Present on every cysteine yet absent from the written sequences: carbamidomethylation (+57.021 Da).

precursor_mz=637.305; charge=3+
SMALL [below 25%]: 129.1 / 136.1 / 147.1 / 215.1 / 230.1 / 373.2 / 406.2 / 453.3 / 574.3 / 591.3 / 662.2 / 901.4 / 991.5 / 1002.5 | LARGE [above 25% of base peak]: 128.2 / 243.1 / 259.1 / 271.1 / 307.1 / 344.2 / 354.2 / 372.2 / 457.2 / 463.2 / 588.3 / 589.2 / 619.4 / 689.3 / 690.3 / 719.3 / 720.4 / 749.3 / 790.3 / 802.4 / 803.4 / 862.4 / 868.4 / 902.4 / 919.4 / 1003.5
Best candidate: TQNIYELQ[Deamidated]EAGAQGVCK
Conf.: 95%
Formula: C80H128N22O30S; Theoretical neutral mass: 1908.8887 Da; Share of listed intensity explained: 47%; Bond coverage: 14 of 16; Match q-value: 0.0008; Source protein: Vitellogenin 2 (vtg2, Q1MTC4); Order not fixed by the main ion series: T1-Q2, Y5-E6
Matched peaks:
* 136.1 = immonium Y
* 147.1 = y1
* 230.1 = b2
* 307.1 = y2
* 344.2 = b3
* 406.2 = y3
* 457.2 = b4
* 463.2 = y4
* 591.3 = y5
* 662.2 = y6
* 719.3 = y7
* 720.4 = y7 M+1
* 749.3 = b6
* 790.3 = y8
* 802.4 = b15²⁺
* 862.4 = b7
* 919.4 = y9
* 991.5 = b8

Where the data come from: Biological source: Danio rerio. The study characterises extracellular vesicles (exosomes) in zebrafish using CD63-pHluorin as a marker. EVs from cultured zebrafish fibroblasts were profiled first. Then EVs from dissociated 3 dpf embryos expressing CD63-pHluorin in the yolk syncytial layer were enriched by GFP-trap and compared with a background pull-down from non-expressing control embryos. The proteins were cleaved with trypsin. Instrument: LTQ Orbitrap (fragmentation by HCD). Low-resolution MS/MS; allow 0.5 m/z on fragment masses.